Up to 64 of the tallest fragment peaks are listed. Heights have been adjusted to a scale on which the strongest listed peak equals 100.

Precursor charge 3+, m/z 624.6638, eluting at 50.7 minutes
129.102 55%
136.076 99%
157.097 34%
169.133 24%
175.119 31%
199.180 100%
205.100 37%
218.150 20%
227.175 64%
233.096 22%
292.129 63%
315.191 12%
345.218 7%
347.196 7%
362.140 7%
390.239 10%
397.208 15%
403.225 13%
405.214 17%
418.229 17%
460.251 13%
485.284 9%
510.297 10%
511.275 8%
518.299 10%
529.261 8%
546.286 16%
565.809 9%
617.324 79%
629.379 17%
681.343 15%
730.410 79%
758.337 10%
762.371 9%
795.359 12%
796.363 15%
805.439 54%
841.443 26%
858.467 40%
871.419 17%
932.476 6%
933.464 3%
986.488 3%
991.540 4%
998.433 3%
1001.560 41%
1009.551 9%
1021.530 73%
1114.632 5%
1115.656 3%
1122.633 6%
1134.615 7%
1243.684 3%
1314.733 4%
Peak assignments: y8 at 805.439, y8^2 at 403.225, y10 +PV at 1001.560, y11 +L at 1114.632, y12 +E at 1243.684, y13 +A at 1314.733, b2 +TM at 233.096, b3 +E at 362.140, b7 at 758.337, b8 +L at 871.419, y1-H2O at 129.102, y3-NH3 at 345.218, a2 at 205.100
Interpretation: TMEPVAELPVPSATSSKK
Estimated probability: 90%
Mods: none
Monoisotopic mass: 1870.9710 Da
Intensity explained: 21%
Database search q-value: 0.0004
Protein match: DNA-directed RNA polymerase I subunit RPA34 (Polr1g, Q76KJ5)
Position in protein: 228-245
Species: Mus musculus

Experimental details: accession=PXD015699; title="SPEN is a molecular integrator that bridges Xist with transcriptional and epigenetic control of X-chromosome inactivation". Organism(s): Mus musculus. Proteolysis was carried out with trypsin. Acquisition: HCD on Q Exactive HF-X.